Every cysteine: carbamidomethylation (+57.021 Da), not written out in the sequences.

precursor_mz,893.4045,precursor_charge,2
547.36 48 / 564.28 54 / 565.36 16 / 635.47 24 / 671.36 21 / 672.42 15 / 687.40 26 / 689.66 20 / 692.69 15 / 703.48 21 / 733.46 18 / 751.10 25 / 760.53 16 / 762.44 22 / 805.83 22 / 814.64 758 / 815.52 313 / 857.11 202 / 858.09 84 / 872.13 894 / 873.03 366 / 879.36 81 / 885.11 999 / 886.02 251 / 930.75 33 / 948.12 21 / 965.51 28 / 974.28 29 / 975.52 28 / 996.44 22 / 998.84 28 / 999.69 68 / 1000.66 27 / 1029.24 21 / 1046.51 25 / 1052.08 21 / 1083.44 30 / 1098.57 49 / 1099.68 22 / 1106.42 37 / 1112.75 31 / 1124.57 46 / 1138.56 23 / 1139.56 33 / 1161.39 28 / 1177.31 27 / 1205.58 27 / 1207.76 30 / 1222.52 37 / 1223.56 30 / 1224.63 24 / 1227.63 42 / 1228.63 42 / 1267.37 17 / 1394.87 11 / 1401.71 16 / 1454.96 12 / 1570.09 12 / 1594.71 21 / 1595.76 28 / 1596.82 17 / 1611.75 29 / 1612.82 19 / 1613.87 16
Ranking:
1) [Carbamyl]-DMIREVCGFAPYER, 0.85
Calculated mass: 1784.7974 Da
Intensity explained: 22%
Protein's organism: Homo sapiens
Neutral mass: 1784.794 Da
Order taken from the database: M2-R4, V6-F9, P11-E13
Fragment matches:
y4-NH3	547.36
y4	564.28
y4 M+1	565.36
y5	635.47
b5-NH3	671.36
y13++	814.64
y9	1098.57
y9 M+1	1099.68
b10-NH3	1205.58
b10	1222.52
b10 M+1	1223.56
y10	1227.63
b13-NH3	1594.71
b13	1611.75
b13 M+1	1612.82

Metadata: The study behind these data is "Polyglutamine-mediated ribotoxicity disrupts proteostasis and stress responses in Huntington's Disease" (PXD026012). The study covers Homo sapiens and Mus musculus. Sample details: method: CID, ion trap MS/MS peak list (MaxQuant). Protein cleavage by trypsin. The fragment scans are low resolution (about ±0.5 m/z).